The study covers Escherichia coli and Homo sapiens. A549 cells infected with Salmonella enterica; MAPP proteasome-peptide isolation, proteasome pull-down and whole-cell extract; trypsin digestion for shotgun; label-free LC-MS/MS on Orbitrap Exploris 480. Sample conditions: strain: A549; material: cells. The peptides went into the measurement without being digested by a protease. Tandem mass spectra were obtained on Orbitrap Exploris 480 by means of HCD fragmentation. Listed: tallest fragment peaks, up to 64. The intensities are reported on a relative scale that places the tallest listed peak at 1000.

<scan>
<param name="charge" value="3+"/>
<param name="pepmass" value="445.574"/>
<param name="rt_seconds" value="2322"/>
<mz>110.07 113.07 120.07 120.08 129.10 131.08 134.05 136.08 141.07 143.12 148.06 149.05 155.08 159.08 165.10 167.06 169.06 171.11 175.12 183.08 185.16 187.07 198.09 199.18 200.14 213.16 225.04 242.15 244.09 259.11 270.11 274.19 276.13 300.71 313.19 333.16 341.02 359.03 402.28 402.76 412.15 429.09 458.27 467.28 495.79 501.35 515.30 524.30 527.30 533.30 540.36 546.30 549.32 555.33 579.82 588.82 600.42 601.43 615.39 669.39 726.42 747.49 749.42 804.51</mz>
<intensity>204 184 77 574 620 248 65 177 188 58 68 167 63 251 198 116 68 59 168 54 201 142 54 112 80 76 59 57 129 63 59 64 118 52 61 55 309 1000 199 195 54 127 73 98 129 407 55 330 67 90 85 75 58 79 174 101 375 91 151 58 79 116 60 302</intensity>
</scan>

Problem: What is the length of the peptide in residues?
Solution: It contains 13 residues.

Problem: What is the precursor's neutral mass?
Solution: (m/z − 1.00728) × 3 = 1333.700 Da.

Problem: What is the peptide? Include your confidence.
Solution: {"GTEGGEGFVVKVR": 0.99}

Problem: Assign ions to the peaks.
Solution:
175.12,y1
274.19,y2
402.28,y3
501.35,y4
600.42,y5
300.71,y5 2+
747.49,y6
804.51,y7
402.76,y7 2+
467.28,y8 2+
495.79,y9 2+
524.30,y10 2+
588.82,y11 2+
159.08,b2
458.27,y8-H2O 2+
515.30,y10-H2O 2+
579.82,y11-H2O 2+
141.07,b2-H2O
270.11,b3-H2O
131.08,a2
169.06,internal EG-H2O
187.07,internal EG
244.09,internal EGG
120.08,imm(F)

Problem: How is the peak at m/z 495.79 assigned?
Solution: m/z 495.79 is due to y9 2+, that is, the last 9 residues (GEGFVVKVR), charge 2+.

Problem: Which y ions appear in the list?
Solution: y1, y2, y3, y4, y5, y6, y7, y8, y9, y10 and y11.

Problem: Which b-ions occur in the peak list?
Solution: b2.